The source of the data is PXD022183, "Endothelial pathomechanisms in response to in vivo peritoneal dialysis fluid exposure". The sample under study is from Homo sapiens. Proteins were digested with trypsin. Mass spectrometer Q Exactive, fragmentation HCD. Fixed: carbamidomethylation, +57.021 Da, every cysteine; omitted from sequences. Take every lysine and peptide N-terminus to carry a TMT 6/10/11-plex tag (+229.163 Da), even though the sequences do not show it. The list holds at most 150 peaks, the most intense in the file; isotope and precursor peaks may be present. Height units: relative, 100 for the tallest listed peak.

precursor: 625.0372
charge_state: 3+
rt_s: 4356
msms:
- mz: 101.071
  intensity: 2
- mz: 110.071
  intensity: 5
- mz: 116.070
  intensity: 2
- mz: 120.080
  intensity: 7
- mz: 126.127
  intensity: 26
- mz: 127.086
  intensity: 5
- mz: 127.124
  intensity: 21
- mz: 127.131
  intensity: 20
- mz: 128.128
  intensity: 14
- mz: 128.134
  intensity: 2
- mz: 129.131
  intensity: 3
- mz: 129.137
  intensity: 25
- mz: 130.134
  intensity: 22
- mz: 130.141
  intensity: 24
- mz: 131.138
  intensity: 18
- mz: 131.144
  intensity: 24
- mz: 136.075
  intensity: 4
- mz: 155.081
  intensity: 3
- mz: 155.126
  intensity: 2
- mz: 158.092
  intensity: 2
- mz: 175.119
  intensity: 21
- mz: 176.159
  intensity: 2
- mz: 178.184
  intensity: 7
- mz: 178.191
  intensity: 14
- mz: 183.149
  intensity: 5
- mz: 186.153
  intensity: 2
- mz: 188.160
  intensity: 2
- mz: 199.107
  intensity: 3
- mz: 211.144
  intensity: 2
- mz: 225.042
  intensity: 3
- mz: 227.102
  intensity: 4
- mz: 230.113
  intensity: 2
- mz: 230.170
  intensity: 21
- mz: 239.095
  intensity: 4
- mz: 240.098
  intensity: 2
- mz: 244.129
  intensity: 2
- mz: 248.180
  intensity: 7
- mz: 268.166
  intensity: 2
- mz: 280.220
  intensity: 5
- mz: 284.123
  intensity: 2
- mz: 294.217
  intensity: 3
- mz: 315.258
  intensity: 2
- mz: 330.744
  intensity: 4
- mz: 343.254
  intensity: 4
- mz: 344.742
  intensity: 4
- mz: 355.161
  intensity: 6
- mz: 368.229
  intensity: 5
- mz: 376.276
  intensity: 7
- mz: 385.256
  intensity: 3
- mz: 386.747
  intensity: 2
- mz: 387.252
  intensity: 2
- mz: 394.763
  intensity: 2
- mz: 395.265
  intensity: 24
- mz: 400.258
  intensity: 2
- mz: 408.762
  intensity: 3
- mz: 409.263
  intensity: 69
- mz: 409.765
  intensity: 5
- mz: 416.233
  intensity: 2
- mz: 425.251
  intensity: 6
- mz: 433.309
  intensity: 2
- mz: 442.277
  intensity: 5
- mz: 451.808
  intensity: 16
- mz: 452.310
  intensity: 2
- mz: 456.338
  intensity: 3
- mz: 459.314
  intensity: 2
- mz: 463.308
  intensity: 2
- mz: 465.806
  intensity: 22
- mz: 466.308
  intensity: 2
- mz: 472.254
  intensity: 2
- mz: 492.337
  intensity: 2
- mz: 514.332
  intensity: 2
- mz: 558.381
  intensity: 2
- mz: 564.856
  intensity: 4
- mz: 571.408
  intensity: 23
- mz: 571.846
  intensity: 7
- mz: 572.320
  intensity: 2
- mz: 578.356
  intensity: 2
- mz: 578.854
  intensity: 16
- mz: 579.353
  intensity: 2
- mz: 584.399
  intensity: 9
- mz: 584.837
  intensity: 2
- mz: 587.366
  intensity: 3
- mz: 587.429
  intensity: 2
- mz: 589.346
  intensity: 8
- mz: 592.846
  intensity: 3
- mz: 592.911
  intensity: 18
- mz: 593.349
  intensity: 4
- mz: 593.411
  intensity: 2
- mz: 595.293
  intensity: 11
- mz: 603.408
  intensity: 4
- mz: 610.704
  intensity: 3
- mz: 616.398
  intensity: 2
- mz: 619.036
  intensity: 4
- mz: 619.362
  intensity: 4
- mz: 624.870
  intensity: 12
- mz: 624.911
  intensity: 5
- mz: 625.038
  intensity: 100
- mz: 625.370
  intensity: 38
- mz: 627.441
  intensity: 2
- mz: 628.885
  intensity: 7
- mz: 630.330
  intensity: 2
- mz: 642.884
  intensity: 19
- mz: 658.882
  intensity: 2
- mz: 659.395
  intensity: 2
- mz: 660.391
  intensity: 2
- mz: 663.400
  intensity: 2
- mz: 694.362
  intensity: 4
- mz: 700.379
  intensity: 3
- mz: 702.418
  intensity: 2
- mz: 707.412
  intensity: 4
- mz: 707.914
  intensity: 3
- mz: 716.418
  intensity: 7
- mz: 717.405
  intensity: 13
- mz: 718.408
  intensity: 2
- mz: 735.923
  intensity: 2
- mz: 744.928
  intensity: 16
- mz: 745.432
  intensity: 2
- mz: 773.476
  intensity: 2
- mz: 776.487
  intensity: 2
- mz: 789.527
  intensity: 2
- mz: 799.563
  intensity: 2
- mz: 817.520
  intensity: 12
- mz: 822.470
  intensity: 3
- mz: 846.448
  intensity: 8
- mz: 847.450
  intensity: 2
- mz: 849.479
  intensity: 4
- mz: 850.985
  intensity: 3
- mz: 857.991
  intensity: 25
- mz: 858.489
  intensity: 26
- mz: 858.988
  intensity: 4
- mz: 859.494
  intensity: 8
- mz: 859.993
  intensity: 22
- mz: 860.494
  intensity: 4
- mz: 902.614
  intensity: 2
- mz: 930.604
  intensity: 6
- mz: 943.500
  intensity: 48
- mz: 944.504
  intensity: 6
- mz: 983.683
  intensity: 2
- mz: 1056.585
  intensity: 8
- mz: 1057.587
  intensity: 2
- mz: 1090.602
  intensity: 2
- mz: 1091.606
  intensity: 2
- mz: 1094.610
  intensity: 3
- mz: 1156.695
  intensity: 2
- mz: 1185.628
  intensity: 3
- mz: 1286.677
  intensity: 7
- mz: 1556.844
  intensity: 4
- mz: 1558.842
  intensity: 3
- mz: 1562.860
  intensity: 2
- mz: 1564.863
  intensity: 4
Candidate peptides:
1. KTEIPEQFGPIR | almost certain
Modified residues: only the fixed ones; Chemical formula: C80[13C]8H143N19[15N]2O23; Calculated monoisotopic mass: 1872.0875 Da; Bond coverage: 10 of 11; Source protein: Echinoderm microtubule-associated protein-like 1 (EML1, O00423); Protein positions: 496-507; Precursor neutral mass: 1872.090 Da; Order not fixed by the main ion series: P10-I11
Annotated peaks: y_1 175.119, y_3 385.256, y_4 442.277, y_5 589.346, y_6 717.405, y_7 846.448, y_8 943.500, y_8²⁺ 472.254, y_9 1056.585, y_10 1185.628, y_11 1286.677, b_1 587.429, b_1²⁺ 294.217, b_2²⁺ 344.742, b_3 817.520, b_3²⁺ 409.263, b_4 930.604, b_4²⁺ 465.806, b_5²⁺ 514.332, b_6 1156.695, b_6²⁺ 578.854, b_7²⁺ 642.884, b_8²⁺ 716.418, b_9²⁺ 744.928, y_1-NH3 158.092, y_3-NH3 368.229, y_4-NH3 425.251, y_5-NH3 572.320, y_6-NH3 700.379, b_3-H2O²⁺ 400.258, b_8-H2O²⁺ 707.412, b_9-H2O²⁺ 735.923, a_3 789.527, a_4 902.614, precursor-H2O³⁺ 619.036, precursor-NH3³⁺ 619.362, precursor³⁺ 625.038, int(GP-CO) 127.086, int(GP) 155.081, int(IP-CO) 183.149, int(PE-CO) 199.107, int(IP) 211.144, int(PE) 227.102, int(GPI) 268.166, int(PEQ) 355.161, imm. Q 101.071, imm. F 120.080, whole tag 230.170, reporter ion 126.127, reporter ion 127.124, reporter ion 127.131, reporter ion 128.128, reporter ion 128.134, reporter ion 129.131, reporter ion 129.137, reporter ion 130.134, reporter ion 130.141, reporter ion 131.138, reporter ion 131.144, b_3²⁺+i 409.765, b_4²⁺+i 466.308, b_6²⁺+i 579.353, precursor³⁺+i 625.370, b_8-H2O²⁺+i 707.914, y_6+i 718.408, b_9²⁺+i 745.432, y_7+i 847.450, y_8+i 944.504, y_9+i 1057.587